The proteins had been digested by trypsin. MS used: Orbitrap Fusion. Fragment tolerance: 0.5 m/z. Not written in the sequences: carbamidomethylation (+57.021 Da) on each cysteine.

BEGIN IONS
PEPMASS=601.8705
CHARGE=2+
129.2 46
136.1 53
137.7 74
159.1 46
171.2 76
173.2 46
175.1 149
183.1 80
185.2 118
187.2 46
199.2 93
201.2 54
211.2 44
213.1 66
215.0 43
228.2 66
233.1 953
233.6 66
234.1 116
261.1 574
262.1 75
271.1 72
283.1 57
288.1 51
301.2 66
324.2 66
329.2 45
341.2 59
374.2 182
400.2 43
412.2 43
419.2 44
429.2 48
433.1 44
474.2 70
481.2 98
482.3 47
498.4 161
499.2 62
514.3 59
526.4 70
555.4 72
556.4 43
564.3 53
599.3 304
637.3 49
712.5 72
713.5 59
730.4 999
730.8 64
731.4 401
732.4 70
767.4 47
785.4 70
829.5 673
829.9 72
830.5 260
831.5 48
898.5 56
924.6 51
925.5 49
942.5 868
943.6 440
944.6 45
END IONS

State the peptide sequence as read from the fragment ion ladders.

Charge 2+ and m/z 601.8705 put the neutral mass of the precursor at 1201.726 Da.

y ladder, starting at 19.018 for water plus a proton, read from the C-terminus:
y1 175.1: +156.1 = R
y2 288.1: +113.0 = L/I
y4 498.4: +210.3 = possibly L/I + P (order not shown)
y5 599.3: +100.9 = T
y6 730.4: +131.1 = M
y7 829.5: +99.1 = V
y8 942.5: +113.0 = L/I
Beyond the last y ion, up to the whole peptide (MH+): 260.2 = possibly E + M, or F + L/I, or L/I + M(+15.99), or P + Y (order not shown)

With a proton (1.007) as the starting point, the b ladder from the N-terminus reads:
b2 261.1: +260.1 = possibly E + M, or F + L/I, or L/I + M(+15.99), or P + Y (order not shown)
b3 374.2: +113.1 = L/I

From these steps alone: [gap 260.1]LVMT[gap 210.3]LR. L stands for leucine or isoleucine, which have the same mass.

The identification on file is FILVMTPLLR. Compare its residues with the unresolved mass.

260.1 = FI (calculated 260.152)
210.3 = PL (calculated 210.137)
The whole peptide comes to 1201.726 Da, against 1201.726 measured.

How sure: 99%
Fragment annotation: 175.1 = y1 +R | 288.1 = y2 +L | 498.4 = y4 +PL | 599.3 = y5 +T | 730.4 = y6 +M | 829.5 = y7 +V | 942.5 = y8 +L | 261.1 = b2 +FI | 374.2 = b3 +L | 271.1 = y2-NH3 | 481.2 = y4-NH3 | 712.5 = y6-H2O | 924.6 = y8-H2O | 233.1 = a2 | 499.2 = y4 13C | 943.6 = y8 13C